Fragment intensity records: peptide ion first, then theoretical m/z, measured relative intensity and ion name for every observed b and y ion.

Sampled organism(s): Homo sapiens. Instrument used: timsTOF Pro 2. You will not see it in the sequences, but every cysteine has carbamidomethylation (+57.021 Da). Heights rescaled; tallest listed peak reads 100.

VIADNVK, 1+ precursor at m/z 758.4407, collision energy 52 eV
246.181 91 y2
360.224 100 y3
399.224 55 b4
475.251 42 y4
513.267 78 b5
546.288 75 y5
612.335 85 b6
659.372 64 y6

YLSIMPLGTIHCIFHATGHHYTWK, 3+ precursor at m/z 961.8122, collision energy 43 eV
277.155 56 b2
364.187 49 b3
434.240 29 y3
477.271 42 b4
597.303 33 y4
608.311 59 b5
871.421 65 y6
875.470 51 b8
928.442 47 y7
954.460 100 y15 2+
976.517 46 b9
1007.008 46 b18 2+
1029.490 46 y8
1138.563 58 y19 2+
1204.083 57 y20 2+
1260.625 34 y21 2+
1304.141 38 y22 2+
1360.683 47 y23 2+

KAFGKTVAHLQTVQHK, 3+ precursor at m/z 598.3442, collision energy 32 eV
284.172 26 y2
412.230 43 y3
470.772 27 b9 2+
527.314 47 b10 2+
532.324 42 b5
591.343 50 b11 2+
612.346 45 y5
633.372 38 b6
641.867 31 b12 2+
723.912 32 y13 2+
732.440 12 b7
740.405 100 y6
755.430 61 b14 2+
803.477 44 b8
823.960 41 b15 2+
832.965 30 y15 2+
853.489 38 y7
940.536 23 b9
990.548 39 y8
1053.620 27 b10
1181.679 52 b11
1261.701 47 y11

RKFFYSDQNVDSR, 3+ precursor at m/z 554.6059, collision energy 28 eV
262.151 25 y2
377.178 23 y3
432.272 60 b3
472.735 32 b7 2+
476.246 44 y4
542.239 29 y9 2+
579.340 100 b4
590.289 38 y5
643.320 21 b10 2+
718.348 68 y6
742.404 39 b5
829.436 16 b6
833.375 83 y7
920.407 57 y8
944.462 13 b7
1072.521 27 b8
1083.470 14 y9
1186.564 15 b9
1230.539 13 y10
1505.702 3 y12

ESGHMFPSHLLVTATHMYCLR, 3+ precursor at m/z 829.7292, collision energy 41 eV
411.162 54 b4
505.711 100 b9 2+
542.203 70 b5
611.297 9 y4
689.271 9 b6
739.386 66 y12 2+
873.356 28 b8
879.396 44 y6
899.958 69 y15 2+
973.492 37 y16 2+
1010.415 47 b9
1051.481 33 y8
1123.499 39 b10
1152.529 40 y9
1251.597 22 y10

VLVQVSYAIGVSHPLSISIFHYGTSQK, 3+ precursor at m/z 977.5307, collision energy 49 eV
213.160 16 b2
312.228 27 b3
440.287 86 b4
520.273 24 y5
539.355 32 b5
584.293 32 y10 2+
626.387 48 b6
683.336 19 y6
684.351 8 y12 2+
740.893 21 y13 2+
789.420 24 y14 2+
789.451 20 b7
820.395 22 y7
857.949 21 y15 2+
860.488 7 b8
901.465 33 y16 2+
950.999 26 y17 2+
967.463 31 y8
973.572 3 b9
979.510 41 y18 2+
1036.052 25 y19 2+
1071.571 44 y20 2+
1080.547 33 y9
1124.628 9 b21 2+
1129.662 13 b11
1153.102 39 y21 2+
1167.579 17 y10
1196.618 100 y22 2+
1206.160 3 b22 2+
1216.694 6 b12
1246.153 37 y23 2+
1280.663 9 y11
1310.182 32 y24 2+
1359.716 21 y25 2+
1367.695 3 y12
1416.258 15 y26 2+
1480.779 11 y13
1577.832 14 y14